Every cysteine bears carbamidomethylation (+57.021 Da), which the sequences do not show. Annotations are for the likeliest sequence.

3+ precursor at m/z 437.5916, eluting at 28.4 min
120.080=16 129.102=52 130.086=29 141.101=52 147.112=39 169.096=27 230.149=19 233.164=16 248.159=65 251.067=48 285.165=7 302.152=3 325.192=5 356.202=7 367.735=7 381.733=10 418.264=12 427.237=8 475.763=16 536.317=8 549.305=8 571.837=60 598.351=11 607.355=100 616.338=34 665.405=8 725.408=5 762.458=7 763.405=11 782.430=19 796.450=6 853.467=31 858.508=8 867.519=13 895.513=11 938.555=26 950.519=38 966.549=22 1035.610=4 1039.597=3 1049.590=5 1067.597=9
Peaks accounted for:
- 147.112: y1
- 248.159: y2
- 418.264: y4
- 549.305: y5
- 858.508: y8
- 536.317: y10++
- 571.837: y11++
- 607.355: y12++
- 169.096: b2
- 325.192: b7++
- 762.458: b8
- 381.733: b8++
- 950.519: b10
- 475.763: b10++
- 129.102: y1-H2O
- 130.086: y1-NH3
- 230.149: y2-H2O
- 598.351: y12-H2O++
- 141.101: a2
- 285.165: internal AGR
- 302.152: internal LMG
- 356.202: internal AAGR
Peptide: PAAGRPVLMGITK, almost certain, 99%
Modified residues: none; Calculated monoisotopic mass: 1309.7540 Da; Precursor mass error: -0.8 ppm; Matched intensity: 66%; From protein: DNA-directed RNA polymerase subunit beta' (rpoC, A0QS66); Precursor neutral mass: 1309.753 Da; Specificity: one end was not made by the enzyme; Order not fixed by the main ion series: G4-R5, P6-V7

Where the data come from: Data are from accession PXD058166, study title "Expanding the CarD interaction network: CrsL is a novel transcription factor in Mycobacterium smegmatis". The sample was sourced from Mycolicibacterium smegmatis. Enzymatic digestion was performed using trypsin. The measurements used Orbitrap Fusion Lumos as the mass spectrometer and HCD for fragmentation.